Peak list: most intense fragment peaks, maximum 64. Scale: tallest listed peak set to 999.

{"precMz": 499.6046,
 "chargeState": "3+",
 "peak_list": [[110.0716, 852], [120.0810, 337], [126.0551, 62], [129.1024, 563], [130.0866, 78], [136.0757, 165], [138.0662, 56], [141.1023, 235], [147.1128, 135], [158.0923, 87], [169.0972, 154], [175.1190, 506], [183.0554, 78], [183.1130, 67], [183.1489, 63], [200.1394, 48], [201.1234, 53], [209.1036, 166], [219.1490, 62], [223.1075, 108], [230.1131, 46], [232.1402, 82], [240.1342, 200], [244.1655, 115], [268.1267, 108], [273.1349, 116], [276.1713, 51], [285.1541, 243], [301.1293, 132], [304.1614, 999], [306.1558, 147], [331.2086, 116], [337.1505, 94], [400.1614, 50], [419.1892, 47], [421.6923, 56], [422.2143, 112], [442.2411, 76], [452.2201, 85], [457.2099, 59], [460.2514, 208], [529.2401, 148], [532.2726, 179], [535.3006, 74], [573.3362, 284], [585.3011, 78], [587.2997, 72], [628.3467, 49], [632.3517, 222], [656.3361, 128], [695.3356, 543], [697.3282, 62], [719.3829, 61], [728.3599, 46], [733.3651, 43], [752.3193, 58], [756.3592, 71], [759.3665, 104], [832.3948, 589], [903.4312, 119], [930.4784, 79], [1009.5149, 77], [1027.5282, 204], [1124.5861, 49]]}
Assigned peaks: {"y_1": 175.12, "y_3": 422.21, "y_4": 535.30, "y_5": 632.35, "y_6": 719.38, "y_8": 930.48, "y_9": 1027.53, "y_10": 1124.59, "b_2": 276.17, "y_1-NH3": 158.09, "y_9-H2O": 1009.51, "Imm-F": 120.08}
Interpretation: FKPPPPNSPIGW(+3.99)R [0.85]; else anything else [0.15]
Modifications: oxidation to kynurenine on W12
Calculated monoisotopic mass: 1495.7936 Da
Error: -1.1 ppm
Intensity explained: 18%
Measured neutral mass: 1495.792 Da
Order not shown by the fragments: F1-K2, P6-N7, G11-W12

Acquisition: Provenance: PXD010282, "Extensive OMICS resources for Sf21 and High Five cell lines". Species listed for the study: Spodoptera frugiperda and Trichoplusia ni. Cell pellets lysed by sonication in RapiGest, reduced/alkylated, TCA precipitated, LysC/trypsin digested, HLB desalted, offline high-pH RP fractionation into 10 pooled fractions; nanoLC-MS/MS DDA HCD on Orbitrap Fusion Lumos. Conditions of this sample: strain: Sf21; material: cells; extract: tryptic peptides, high pH reversed-phase prefractionated; method: MaxQuant Andromeda peak list, HCD FTMS. The peptides come from proteins digested with trypsin. Processing: isotope clusters collapsed and converted to charge 1; other peaks left as measured.